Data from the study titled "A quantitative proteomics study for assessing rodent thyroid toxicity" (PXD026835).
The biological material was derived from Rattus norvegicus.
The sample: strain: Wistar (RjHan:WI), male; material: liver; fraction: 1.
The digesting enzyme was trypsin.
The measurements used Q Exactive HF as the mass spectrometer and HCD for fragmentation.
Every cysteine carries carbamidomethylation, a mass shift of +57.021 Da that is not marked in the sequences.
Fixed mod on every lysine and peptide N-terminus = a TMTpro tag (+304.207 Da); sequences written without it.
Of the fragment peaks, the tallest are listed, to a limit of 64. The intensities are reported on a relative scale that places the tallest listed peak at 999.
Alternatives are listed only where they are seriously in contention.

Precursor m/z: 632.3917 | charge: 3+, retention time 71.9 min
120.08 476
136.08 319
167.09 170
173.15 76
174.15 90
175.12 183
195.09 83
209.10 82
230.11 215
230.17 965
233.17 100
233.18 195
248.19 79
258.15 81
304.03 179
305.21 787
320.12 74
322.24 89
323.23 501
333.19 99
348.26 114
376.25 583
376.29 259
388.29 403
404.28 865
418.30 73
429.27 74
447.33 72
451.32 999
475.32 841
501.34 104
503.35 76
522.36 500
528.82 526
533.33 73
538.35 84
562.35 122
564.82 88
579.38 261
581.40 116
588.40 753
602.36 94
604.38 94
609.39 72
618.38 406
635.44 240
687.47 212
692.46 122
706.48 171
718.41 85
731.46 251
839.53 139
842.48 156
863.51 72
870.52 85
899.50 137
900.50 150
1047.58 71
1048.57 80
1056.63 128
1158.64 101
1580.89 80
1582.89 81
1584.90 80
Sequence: KFGDFIQK (99%)
Formula: C71[13C]21H146N14[15N]6O21
Theoretical neutral mass: 1894.1498 Da
Precursor mass error: +1.8 ppm
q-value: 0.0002
Neutral mass: 1894.153 Da
Fragment matches:
451.32 → y1
579.38 → y2
692.46 → y3
839.53 → y4
1056.63 → b4
528.82 → b4 2+
602.36 → b5 2+
562.35 → y2-NH3
120.08 → imm. F
305.21 → cleaved tag